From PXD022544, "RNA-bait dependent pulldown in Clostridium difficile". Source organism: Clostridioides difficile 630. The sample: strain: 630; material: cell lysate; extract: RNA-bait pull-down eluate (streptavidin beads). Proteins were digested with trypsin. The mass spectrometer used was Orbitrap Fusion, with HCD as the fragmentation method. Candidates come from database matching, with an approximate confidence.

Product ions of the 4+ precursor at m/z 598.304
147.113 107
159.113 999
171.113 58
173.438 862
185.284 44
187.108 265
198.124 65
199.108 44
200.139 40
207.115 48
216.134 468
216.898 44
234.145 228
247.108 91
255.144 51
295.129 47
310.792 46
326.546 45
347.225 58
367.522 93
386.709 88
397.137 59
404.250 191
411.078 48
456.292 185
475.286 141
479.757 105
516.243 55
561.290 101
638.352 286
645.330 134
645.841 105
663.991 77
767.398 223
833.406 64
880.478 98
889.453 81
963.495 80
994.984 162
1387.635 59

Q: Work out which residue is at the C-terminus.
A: Lysine (K)

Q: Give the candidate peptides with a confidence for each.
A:
  SVSKPDSDKKM[Oxidation]YQLEYAGLSK 99%

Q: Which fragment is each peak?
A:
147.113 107 y(1)
159.113 999 a(2)
171.113 58 internal GL
173.438 862 ?
185.284 44 ?
187.108 265 b(2)
198.124 65 ?
199.108 44 ?
200.139 40 ?
207.115 48 ?
216.134 468 y(2)-H2O
216.898 44 ?
234.145 228 y(2)
247.108 91 ?
255.144 51 ?
295.129 47 ?
310.792 46 ?
326.546 45 ?
347.225 58 y(3)
367.522 93 ?
386.709 88 ?
397.137 59 ?
404.250 191 y(4)
411.078 48 ?
456.292 185 ?
475.286 141 y(5)
479.757 105 ?
516.243 55 ?
561.290 101 ?
638.352 286 y(6)
645.330 134 ?
645.841 105 ?
663.991 77 ?
767.398 223 y(7)
833.406 64 ?
880.478 98 y(8)
889.453 81 ?
963.495 80 ?
994.984 162 y(17)^2
1387.635 59 ?

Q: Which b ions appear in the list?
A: b2.